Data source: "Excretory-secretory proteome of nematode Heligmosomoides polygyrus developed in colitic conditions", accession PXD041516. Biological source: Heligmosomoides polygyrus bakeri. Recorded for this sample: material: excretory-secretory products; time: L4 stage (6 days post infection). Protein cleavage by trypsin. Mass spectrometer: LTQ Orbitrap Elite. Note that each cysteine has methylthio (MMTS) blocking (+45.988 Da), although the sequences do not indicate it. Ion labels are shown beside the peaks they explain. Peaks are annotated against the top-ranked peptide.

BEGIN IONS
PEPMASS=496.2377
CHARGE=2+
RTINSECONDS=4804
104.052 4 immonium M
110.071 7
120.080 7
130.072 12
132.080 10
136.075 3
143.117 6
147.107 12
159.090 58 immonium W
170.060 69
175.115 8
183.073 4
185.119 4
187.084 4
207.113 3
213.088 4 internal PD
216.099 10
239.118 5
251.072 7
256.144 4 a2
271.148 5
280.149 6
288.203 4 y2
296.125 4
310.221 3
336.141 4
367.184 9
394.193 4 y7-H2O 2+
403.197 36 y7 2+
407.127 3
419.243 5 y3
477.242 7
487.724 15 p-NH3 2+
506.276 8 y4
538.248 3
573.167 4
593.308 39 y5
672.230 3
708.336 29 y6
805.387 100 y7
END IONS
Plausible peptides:
1) WPDSSMIR	99%
Theoretical neutral mass: 990.4593 Da | Precursor error: +1.6 ppm | Matched intensity: 58% | Bond coverage: 6 of 7 | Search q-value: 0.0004